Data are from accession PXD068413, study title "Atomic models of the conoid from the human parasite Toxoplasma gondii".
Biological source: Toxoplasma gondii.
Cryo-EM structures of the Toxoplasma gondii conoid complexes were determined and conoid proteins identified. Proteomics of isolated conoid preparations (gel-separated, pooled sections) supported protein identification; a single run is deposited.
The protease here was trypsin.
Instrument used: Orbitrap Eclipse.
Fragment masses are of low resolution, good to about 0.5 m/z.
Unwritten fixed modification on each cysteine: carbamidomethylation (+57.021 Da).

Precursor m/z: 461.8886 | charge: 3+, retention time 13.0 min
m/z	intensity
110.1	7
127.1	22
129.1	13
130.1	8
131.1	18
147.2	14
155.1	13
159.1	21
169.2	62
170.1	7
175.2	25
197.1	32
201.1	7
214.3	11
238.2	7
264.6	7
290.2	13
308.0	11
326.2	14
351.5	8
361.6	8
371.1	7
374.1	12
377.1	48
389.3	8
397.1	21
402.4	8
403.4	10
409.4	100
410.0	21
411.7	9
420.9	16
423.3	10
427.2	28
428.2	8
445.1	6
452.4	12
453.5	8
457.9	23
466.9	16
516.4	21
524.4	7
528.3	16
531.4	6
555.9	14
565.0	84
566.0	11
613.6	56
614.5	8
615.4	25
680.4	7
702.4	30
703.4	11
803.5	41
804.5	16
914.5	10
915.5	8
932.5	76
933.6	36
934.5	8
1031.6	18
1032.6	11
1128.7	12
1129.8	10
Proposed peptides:
1. TGPPVETSSTHDR, probability 0.99
Modified residues: none
Chemical formula: C56H90N18O23
Theoretical neutral mass: 1382.6426 Da
Precursor error: +1.0 ppm
Bonds covered: 11 of 12
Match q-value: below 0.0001
From protein: Alveolin domain containing intermediate filament IMC5 (ALV11, S8EX64)
Protein's organism: Toxoplasma gondii
Precursor neutral mass: 1382.644 Da
Fragment annotation: Imm-H 110.1; a2+ 131.1; b2+ 159.1; y1+ 175.2; y3++ 214.3; b3-H2O+ 238.2; y4++ 264.6; y2+ 290.2; y10+++ 377.1; y7++ 402.4; y11+++ 409.4; y3+ 427.2; y3+ M+1 428.2; b5+ 452.4; y8-H2O++ 457.9; y8++ 466.9; y9++ 516.4; y4+ 528.3; y10-H2O++ 555.9; y10++ 565.0; y11++ 613.6; y5+ 615.4; y6+ 702.4; y6+ M+1 703.4; y7+ 803.5; y7+ M+1 804.5; y8+ 932.5; y8+ M+1 933.6; y9+ 1031.6; y9+ M+1 1032.6; y10+ 1128.7; y10+ M+1 1129.8